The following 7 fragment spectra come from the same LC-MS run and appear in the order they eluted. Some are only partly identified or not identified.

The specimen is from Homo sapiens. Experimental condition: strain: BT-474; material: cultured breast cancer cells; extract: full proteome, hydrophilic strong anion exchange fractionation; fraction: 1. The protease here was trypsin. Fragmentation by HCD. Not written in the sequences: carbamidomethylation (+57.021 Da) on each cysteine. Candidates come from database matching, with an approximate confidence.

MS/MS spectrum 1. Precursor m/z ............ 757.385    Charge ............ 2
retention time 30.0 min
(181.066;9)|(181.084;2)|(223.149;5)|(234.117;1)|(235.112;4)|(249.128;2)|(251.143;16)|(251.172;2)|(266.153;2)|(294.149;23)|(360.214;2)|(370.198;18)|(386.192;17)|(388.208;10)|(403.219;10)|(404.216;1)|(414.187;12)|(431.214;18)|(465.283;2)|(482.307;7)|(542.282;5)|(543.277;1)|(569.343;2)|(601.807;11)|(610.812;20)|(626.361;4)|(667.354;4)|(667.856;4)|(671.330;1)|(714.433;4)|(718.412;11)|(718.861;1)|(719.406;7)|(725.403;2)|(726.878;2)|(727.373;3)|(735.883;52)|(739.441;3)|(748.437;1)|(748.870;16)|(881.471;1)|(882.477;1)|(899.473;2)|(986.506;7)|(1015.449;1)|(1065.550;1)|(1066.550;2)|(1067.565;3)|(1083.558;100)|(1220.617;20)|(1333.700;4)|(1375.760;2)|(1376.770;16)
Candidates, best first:
  (+43.01)-HLHPSCLGSPPLR (99%)
Chemical formula: C65H104N22O18S; Calculated monoisotopic mass: 1512.7620 Da; Order taken from the database: P10-R13
Identified fragments: 482.307 = y4, 569.343 = y5, 626.361 = y6, 739.441 = y7, 899.473 = y8, 986.506 = y9, 1083.558 = y10, 542.282 = y10^2, 1220.617 = y11, 610.812 = y11^2, 1333.700 = y12, 667.354 = y12^2, 431.214 = b3, 465.283 = y4-NH3, 881.471 = y8-H2O, 1065.550 = y10-H2O, 601.807 = y11-H2O^2, 403.219 = a3, 748.870 = parent-NH3^2, 667.856 = y12^2 M+1

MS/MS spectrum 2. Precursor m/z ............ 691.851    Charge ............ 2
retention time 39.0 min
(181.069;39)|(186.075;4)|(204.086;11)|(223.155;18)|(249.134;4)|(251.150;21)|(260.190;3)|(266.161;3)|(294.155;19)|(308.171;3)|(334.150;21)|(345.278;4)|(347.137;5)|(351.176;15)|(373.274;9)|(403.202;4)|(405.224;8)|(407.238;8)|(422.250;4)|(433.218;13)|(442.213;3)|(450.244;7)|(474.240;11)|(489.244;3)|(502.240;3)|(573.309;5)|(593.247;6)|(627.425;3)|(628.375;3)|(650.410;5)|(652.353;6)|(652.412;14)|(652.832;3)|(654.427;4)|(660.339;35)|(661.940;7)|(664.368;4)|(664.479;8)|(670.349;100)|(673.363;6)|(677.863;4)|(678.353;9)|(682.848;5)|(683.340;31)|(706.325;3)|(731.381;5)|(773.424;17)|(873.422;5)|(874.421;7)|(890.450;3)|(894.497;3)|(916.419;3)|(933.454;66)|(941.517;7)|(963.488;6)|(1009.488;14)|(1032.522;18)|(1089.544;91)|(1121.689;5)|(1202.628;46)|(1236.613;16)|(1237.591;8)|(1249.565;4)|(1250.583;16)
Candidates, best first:
  (+43.01)-HIGVCISVANNR (50%)
  (+43.01)-HLGVCISVANNR (50%)
The sequence fits with Ile and with Leu.
Identified fragments for the leading candidate: 403.202 = y3, 474.240 = y4, 573.309 = y5, 660.339 = y6, 773.424 = y7, 933.454 = y8, 1032.522 = y9, 1089.544 = y10, 1202.628 = y11, 181.069 = b1, 294.155 = b2, 351.176 = b3, 450.244 = b4, 916.419 = y8-NH3, 266.161 = a2, 422.250 = a4, 682.848 = parent-H2O^2, 683.340 = parent-NH3^2

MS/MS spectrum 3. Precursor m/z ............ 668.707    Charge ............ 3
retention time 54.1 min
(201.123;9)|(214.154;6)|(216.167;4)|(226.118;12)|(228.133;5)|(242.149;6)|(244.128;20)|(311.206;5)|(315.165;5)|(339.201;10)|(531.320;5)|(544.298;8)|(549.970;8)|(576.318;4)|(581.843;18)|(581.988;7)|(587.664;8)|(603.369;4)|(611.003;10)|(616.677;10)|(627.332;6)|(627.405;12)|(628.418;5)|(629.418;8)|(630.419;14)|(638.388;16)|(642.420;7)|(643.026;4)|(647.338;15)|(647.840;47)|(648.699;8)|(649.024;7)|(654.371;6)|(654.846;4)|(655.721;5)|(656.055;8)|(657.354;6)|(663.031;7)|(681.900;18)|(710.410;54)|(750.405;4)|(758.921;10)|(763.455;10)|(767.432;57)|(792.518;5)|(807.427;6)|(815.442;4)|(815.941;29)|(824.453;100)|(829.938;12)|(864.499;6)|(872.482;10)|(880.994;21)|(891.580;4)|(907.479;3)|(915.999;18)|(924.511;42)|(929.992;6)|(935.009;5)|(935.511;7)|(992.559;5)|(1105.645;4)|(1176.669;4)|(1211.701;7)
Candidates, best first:
  (+43.01)-LSLNNGSITHLVIRPNGR (99%)
Chemical formula: C85H146N30O26; Calculated monoisotopic mass: 2003.1025 Da; Order taken from the database: H10-R18
Identified fragments: 531.320 = y9^2, 581.843 = y10^2, 638.388 = y11^2, 681.900 = y12^2, 710.410 = y13^2, 767.432 = y14^2, 824.453 = y15^2, 549.970 = y15^3, 880.994 = y16^2, 587.664 = y16^3, 924.511 = y17^2, 616.677 = y17^3, 244.128 = b2, 758.921 = y14-NH3^2, 815.442 = y15-H2O^2, 815.941 = y15-NH3^2, 872.482 = y16-NH3^2, 915.999 = y17-NH3^2, 226.118 = b2-H2O, 339.201 = b3-H2O, 663.031 = parent-NH3^3, 201.123 = int(SL), 228.133 = int(LN), 315.165 = int(SLN)

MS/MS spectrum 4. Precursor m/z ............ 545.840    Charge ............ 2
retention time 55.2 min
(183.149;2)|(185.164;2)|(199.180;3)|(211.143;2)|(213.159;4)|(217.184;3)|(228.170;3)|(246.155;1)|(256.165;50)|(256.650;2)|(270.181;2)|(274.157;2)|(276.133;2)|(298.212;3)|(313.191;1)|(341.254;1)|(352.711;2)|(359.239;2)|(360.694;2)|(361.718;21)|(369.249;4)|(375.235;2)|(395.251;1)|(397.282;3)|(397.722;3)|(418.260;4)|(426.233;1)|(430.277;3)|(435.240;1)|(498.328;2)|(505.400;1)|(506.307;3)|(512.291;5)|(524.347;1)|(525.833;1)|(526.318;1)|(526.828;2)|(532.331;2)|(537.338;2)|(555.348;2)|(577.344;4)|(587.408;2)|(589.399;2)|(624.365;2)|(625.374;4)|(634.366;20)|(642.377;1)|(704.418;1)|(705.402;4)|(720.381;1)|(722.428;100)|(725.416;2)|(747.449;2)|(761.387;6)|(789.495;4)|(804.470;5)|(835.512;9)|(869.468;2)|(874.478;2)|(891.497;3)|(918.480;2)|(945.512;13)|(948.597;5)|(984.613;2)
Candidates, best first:
  (+43.01)-VLIPLHTVR (99%)
Chemical formula: C50H87N15O12; Calculated monoisotopic mass: 1089.6659 Da; Order taken from the database: T7-R9
Identified fragments: 375.235 = y3, 512.291 = y4, 256.650 = y4^2, 625.374 = y5, 313.191 = y5^2, 722.428 = y6, 361.718 = y6^2, 835.512 = y7, 418.260 = y7^2, 948.597 = y8, 256.165 = b2, 369.249 = b3, 704.418 = y6-H2O, 705.402 = y6-NH3, 352.711 = y6-H2O^2, 228.170 = a2, 341.254 = a3, 183.149 = int(IP-CO), 211.143 = int(IP)

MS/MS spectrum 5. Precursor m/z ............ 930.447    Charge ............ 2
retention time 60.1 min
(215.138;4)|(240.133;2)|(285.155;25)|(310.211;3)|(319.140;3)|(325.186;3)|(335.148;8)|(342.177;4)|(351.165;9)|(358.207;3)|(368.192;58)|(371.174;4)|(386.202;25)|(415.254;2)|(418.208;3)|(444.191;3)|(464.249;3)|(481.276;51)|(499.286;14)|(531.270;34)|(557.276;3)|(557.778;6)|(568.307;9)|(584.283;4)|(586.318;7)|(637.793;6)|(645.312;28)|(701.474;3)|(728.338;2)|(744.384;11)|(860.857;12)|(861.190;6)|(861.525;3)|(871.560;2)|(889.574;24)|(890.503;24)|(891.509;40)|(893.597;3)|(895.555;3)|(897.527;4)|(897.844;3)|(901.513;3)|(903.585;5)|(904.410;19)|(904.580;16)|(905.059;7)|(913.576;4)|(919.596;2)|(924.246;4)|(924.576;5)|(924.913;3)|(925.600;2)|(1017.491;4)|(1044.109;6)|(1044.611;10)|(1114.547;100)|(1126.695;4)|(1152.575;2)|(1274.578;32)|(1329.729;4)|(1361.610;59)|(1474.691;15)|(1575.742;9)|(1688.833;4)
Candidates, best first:
  (+43.01)-QLTLSCPLCVNPVCR (99%)
Chemical formula: C76H130N24O24S3; Calculated monoisotopic mass: 1858.8852 Da; Order taken from the database: P12-V13, C14-R15
Identified fragments: 335.148 = y2, 531.270 = y4, 645.312 = y5, 744.384 = y6, 904.410 = y7, 1017.491 = y8, 1114.547 = y9, 557.778 = y9^2, 1274.578 = y10, 637.793 = y10^2, 1361.610 = y11, 1474.691 = y12, 1575.742 = y13, 1688.833 = y14, 285.155 = b2, 386.202 = b3, 499.286 = b4, 586.318 = b5, 444.191 = y7-NH3^2, 368.192 = b3-H2O, 481.276 = b4-H2O, 568.307 = b5-H2O, 728.338 = b6-H2O, 358.207 = a3, 215.138 = int(LT), 371.174 = int(CPL), 415.254 = int(LTLS), 584.283 = int(PLCVN)

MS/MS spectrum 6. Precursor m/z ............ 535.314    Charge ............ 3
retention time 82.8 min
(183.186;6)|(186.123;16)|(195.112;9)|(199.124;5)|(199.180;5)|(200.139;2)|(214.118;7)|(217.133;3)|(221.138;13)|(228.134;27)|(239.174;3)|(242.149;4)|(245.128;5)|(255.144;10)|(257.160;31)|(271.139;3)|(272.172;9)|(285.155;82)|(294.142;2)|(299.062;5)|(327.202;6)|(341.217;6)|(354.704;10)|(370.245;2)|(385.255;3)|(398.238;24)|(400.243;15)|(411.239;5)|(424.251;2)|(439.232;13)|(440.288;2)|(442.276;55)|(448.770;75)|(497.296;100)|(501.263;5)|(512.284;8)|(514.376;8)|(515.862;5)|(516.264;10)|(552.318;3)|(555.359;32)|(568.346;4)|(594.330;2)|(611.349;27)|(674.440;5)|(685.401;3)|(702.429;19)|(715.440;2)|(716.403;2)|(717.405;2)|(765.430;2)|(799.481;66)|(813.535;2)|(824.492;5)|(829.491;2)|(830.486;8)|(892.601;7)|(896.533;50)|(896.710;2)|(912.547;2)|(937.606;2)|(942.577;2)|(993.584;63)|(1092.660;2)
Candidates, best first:
  (+43.01)-GALINVPPPFLGLPR (99%)
Chemical formula: C76H122N20O18; Calculated monoisotopic mass: 1602.9246 Da; Order taken from the database: G1-L3, P14-R15
Identified fragments: 272.172 = y2, 385.255 = y3, 442.276 = y4, 555.359 = y5, 702.429 = y6, 799.481 = y7, 400.243 = y7^2, 896.533 = y8, 448.770 = y8^2, 993.584 = y9, 497.296 = y9^2, 1092.660 = y10, 285.155 = b3, 398.238 = b4, 512.284 = b5, 611.349 = b6, 255.144 = y2-NH3, 685.401 = y6-NH3, 257.160 = a3, 370.245 = a4, 186.123 = int(NV-CO), 195.112 = int(PP), 200.139 = int(IN-CO), 214.118 = int(NV), 217.133 = int(PF-CO), 228.134 = int(IN), 245.128 = int(PF), 327.202 = int(INV), 341.217 = int(LIN), 439.232 = int(PPPF), 440.288 = int(LINV), 552.318 = int(PPPFL)

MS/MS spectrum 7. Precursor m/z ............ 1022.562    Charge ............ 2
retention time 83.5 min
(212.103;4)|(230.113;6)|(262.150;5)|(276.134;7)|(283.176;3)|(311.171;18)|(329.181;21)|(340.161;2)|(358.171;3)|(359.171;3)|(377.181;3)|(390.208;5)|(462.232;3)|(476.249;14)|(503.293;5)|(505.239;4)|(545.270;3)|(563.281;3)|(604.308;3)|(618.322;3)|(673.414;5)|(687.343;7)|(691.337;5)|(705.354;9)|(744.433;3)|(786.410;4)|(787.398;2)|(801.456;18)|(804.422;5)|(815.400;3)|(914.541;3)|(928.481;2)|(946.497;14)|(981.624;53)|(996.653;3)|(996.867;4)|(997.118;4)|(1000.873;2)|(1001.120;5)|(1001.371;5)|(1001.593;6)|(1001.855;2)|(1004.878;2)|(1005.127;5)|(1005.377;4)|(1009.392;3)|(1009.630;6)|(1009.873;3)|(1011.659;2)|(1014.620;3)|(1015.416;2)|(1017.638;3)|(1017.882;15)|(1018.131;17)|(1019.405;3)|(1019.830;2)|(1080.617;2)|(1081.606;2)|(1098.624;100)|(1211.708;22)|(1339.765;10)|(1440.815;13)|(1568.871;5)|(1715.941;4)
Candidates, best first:
  (+43.01)-VSVFQTQLPSLGAGLLQSR (99%)
Chemical formula: C90H150N26O28; Calculated monoisotopic mass: 2043.1113 Da; Order taken from the database: V1-S2, P9-S10, A13-L15, S18-R19
Identified fragments: 262.150 = y2, 390.208 = y3, 503.293 = y4, 744.433 = y7, 801.456 = y8, 914.541 = y9, 1098.624 = y11, 1211.708 = y12, 1339.765 = y13, 1440.815 = y14, 1568.871 = y15, 1715.941 = y16, 230.113 = b2, 329.181 = b3, 476.249 = b4, 604.308 = b5, 705.354 = b6, 946.497 = b8, 1080.617 = y11-H2O, 1081.606 = y11-NH3, 212.103 = b2-H2O, 311.171 = b3-H2O, 687.343 = b6-H2O, 815.400 = b7-H2O, 928.481 = b8-H2O, 276.134 = int(FQ), 340.161 = int(QTQ-H2O), 358.171 = int(QTQ), 359.171 = int(FQT-H2O), 377.181 = int(FQT), 462.232 = int(SVFQ), 505.239 = int(FQTQ)